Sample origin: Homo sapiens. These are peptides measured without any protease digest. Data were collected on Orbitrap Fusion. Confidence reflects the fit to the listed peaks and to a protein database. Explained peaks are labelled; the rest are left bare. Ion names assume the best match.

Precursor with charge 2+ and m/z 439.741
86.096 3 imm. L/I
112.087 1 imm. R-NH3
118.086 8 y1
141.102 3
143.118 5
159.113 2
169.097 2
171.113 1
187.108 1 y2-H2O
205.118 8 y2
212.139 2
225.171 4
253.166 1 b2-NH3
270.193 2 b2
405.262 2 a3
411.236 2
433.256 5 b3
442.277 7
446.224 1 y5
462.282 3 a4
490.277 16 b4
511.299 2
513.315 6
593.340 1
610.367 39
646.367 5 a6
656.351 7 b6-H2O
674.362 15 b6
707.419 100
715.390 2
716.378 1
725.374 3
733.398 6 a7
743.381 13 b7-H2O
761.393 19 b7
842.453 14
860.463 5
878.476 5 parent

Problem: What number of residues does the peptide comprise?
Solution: It contains 8 residues.

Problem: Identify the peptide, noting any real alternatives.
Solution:
- RLYGPSSV (prob. 99%)

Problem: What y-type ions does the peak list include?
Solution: y1, y2 and y5.

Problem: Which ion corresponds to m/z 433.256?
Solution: m/z 433.256 represents b3, namely the first 3 residues (RLY), charge 1+.